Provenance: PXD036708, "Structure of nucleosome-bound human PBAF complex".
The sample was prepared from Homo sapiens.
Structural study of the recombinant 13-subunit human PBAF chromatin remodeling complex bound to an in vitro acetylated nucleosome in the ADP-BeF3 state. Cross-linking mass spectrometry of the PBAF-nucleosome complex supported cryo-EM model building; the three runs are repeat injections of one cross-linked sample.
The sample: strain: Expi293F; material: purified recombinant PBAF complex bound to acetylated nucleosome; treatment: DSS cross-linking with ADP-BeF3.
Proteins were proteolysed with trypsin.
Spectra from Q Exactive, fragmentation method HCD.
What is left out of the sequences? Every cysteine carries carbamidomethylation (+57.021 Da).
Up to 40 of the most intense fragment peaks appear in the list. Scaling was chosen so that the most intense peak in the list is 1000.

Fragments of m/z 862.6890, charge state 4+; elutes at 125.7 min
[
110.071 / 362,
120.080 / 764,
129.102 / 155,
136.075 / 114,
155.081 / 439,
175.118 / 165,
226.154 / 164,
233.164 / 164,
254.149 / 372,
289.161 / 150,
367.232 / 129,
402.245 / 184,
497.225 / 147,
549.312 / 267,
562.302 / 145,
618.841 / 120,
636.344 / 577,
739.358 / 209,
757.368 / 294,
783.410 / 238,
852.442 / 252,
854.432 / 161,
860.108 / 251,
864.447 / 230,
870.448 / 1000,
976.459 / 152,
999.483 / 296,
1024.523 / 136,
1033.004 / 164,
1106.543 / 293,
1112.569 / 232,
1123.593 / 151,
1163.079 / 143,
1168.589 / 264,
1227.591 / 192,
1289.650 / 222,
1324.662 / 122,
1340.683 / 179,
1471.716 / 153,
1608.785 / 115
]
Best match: EEGKAEIIPGVLFIDEVHMLDIESFSFLNR (prob. 99%)
Modifications: none; Matched intensity: 90%; Bond coverage: 21 of 29; Protein: RuvB-like 2 (RUVBL2, Q9Y230); Position in protein: 285-314; Species: Homo sapiens; Measured neutral mass: 3446.727 Da
Matched peaks: [(110.071, "immonium H"), (120.080, "immonium F"), (155.081, "int(PG)"), (175.118, "y_1"), (254.149, "int(PGV)"), (289.161, "y_2"), (367.232, "int(IPGV)"), (402.245, "y_3"), (549.312, "y_4"), (562.302, "b_11^2"), (618.841, "b_12^2"), (636.344, "y_5"), (739.358, "b_7-H2O"), (757.368, "b_7"), (783.410, "y_6"), (852.442, "b_8-H2O"), (854.432, "y_14^2"), (860.108, "b_23^3"), (870.448, "b_8"), (976.459, "y_16^2"), (999.483, "y_8"), (1024.523, "b_10"), (1033.004, "y_17^2"), (1106.543, "y_18^2"), (1112.569, "y_9"), (1123.593, "b_11"), (1163.079, "y_19^2"), (1168.589, "b_21^2"), (1227.591, "y_10"), (1289.650, "b_23^2"), (1324.662, "b_24-NH3^2"), (1340.683, "y_11"), (1471.716, "y_12"), (1608.785, "y_13")]